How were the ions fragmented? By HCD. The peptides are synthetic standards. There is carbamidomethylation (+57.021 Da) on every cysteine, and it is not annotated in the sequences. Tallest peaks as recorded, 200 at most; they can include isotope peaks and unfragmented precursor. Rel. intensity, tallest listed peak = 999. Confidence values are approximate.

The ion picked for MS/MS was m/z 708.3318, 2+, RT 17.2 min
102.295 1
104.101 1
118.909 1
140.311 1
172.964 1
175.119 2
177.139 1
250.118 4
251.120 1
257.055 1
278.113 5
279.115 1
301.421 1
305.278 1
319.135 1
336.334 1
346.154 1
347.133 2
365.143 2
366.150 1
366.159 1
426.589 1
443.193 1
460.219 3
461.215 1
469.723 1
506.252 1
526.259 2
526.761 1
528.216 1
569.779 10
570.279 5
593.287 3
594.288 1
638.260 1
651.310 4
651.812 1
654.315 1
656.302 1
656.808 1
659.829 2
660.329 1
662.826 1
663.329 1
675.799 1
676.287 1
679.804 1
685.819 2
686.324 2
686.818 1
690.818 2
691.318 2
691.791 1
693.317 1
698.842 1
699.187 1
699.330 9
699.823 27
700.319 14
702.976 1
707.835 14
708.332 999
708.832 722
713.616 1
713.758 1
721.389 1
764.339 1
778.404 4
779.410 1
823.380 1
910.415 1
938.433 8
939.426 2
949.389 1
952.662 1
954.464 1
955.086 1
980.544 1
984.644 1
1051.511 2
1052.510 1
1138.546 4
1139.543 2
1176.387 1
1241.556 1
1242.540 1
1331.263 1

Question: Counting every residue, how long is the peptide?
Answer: Residues: 12.

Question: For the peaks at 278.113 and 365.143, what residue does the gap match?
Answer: Here the gap is 87.030, a match for serine (S) with its residue mass of 87.032.

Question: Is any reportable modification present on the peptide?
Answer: Negative.

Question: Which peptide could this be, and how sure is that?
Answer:
1. NYSICGKSTTER, 0.99

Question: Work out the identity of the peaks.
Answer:
- y1, 175.119
- y4, 506.252
- y5, 593.287
- y6, 721.389
- y7, 778.404
- y8, 938.433
- y8(2+), 469.723
- y9, 1051.511
- y9(2+), 526.259
- y10, 1138.546
- y10(2+), 569.779
- y11(2+), 651.310
- b2, 278.113
- b3, 365.143
- b5, 638.260
- b7, 823.380
- b8, 910.415
- b11, 1241.556
- y8-NH3(2+), 461.215
- b3-H2O, 347.133
- b4-H2O, 460.219
- a2, 250.118
- precursor-H2O(2+), 699.330
- precursor-NH3(2+), 699.823
- precursor(2+), 708.332
- internal CGK, 346.154
- a2+i, 251.120
- b2+i, 279.115
- b3+i, 366.150
- y9(2+)+i, 526.761
- y10(2+)+i, 570.279
- y5+i, 594.288
- y11(2+)+i, 651.812
- precursor-NH3(2+)+i, 700.319
- precursor(2+)+i, 708.832
- y7+i, 779.410
- y9+i, 1052.510
- y10+i, 1139.543